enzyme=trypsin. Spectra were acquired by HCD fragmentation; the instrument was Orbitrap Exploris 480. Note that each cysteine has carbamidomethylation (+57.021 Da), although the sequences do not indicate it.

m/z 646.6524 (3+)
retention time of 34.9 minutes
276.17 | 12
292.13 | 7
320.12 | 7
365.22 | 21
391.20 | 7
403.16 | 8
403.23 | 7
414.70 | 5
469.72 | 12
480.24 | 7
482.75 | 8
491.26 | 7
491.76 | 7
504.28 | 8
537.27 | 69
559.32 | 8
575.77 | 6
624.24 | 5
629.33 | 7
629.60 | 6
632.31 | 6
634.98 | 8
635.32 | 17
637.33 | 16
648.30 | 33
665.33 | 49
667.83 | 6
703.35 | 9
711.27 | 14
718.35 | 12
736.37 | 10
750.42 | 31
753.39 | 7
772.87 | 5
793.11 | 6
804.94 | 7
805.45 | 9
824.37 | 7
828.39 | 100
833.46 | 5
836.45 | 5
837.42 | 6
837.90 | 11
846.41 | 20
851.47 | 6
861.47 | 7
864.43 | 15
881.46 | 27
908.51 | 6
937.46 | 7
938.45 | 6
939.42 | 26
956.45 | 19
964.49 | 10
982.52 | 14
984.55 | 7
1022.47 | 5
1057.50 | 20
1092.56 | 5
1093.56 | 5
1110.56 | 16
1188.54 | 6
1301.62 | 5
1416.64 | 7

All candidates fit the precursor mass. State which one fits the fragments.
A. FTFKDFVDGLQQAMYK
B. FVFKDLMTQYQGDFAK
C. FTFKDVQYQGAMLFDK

The peptide is FVFKDLMTQYQGDFAK (B). Series b and y, matched ions: 2 for A, 18 for B and 2 for C.

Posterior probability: 99%
Peak labels:
276.17: FK internal
292.13: QY internal
320.12: GDF internal
365.22: y3
391.20: FKD internal
414.70: y7++
469.72: y8-H2O++
480.24: y4
482.75: b8-H2O++
491.76: b8++
504.28: FKDL internal
537.27: y5
637.33: b5
648.30: y6-NH3
665.33: y6
750.42: b6
772.87: y13++
828.39: y7
837.90: y14-NH3++
846.41: y14++
864.43: b7-NH3
881.46: b7
938.45: y8-H2O
939.42: y8-NH3
956.45: y8
964.49: b8-H2O
1057.50: y9
1092.56: b9-H2O
1093.56: b9-H2O isotope
1110.56: b9
1188.54: y10
1301.62: y11
1416.64: y12